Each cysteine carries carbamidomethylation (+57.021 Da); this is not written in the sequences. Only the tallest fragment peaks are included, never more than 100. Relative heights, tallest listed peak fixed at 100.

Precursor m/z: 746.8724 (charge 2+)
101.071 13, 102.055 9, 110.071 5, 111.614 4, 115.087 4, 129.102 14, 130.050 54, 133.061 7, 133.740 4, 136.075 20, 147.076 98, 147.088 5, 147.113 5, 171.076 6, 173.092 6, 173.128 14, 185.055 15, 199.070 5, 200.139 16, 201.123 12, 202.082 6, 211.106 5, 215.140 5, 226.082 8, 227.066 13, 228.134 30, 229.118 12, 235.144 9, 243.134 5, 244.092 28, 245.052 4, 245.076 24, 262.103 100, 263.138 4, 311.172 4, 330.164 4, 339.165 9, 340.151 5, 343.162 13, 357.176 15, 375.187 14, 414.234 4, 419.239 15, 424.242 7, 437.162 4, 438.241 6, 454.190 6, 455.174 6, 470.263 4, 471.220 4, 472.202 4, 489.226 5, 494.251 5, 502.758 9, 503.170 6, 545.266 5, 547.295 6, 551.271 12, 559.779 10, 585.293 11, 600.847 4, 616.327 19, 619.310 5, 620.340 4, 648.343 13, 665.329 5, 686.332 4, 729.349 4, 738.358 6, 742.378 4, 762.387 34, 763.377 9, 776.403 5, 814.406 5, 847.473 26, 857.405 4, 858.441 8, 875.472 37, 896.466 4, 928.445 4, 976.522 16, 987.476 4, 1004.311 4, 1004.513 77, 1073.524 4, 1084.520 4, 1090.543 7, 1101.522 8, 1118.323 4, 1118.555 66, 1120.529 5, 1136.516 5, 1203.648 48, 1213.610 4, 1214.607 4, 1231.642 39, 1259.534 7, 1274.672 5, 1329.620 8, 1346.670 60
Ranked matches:
#1 VYRQTNLENLDQ [high]
Modified residues: none; Elemental formula: C63H101N19O23; Monoisotopic mass: 1491.7318 Da; Error: -1.0 ppm; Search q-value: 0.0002; Neutral mass: 1491.730 Da; Specificity: one end was not made by the enzyme; Residues whose order the peaks leave open: V1-Y2
Annotated peaks: 147.076 -> y1, 262.103 -> y2, 375.187 -> y3, 489.226 -> y4, 263.138 -> b2, 419.239 -> b3, 547.295 -> b4, 648.343 -> b5, 762.387 -> b6, 875.472 -> b7, 438.241 -> b7 2+, 1004.513 -> b8, 502.758 -> b8 2+, 1118.555 -> b9, 559.779 -> b9 2+, 1231.642 -> b10, 616.327 -> b10 2+, 1346.670 -> b11, 130.050 -> y1-NH3, 244.092 -> y2-H2O, 245.076 -> y2-NH3, 357.176 -> y3-H2O, 471.220 -> y4-H2O, 472.202 -> y4-NH3, 928.445 -> y8-H2O, 858.441 -> b7-NH3, 987.476 -> b8-NH3, 494.251 -> b8-NH3 2+, 1101.522 -> b9-NH3, 551.271 -> b9-NH3 2+, 1214.607 -> b10-NH3, 665.329 -> b11-NH3 2+, 235.144 -> a2, 847.473 -> a7, 976.522 -> a8, 1203.648 -> a10, 738.358 -> parent-NH3 2+, 200.139 -> NL-CO internal, 201.123 -> LD-CO internal, 215.140 -> LE-CO internal, 228.134 -> NL internal, 229.118 -> LD internal, 243.134 -> LE internal, 343.162 -> NLD internal, 470.263 -> LENL internal, 101.071 -> immonium Q, 102.055 -> immonium E, 136.075 -> immonium Y

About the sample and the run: The sample was taken from Homo sapiens. Sample conditions: material: brain; extract: sarkosyl-insoluble fraction; method: label-free LC-MS/MS, Q Exactive Plus. The protein sample was treated with trypsin for digestion. Fragmentation | HCD.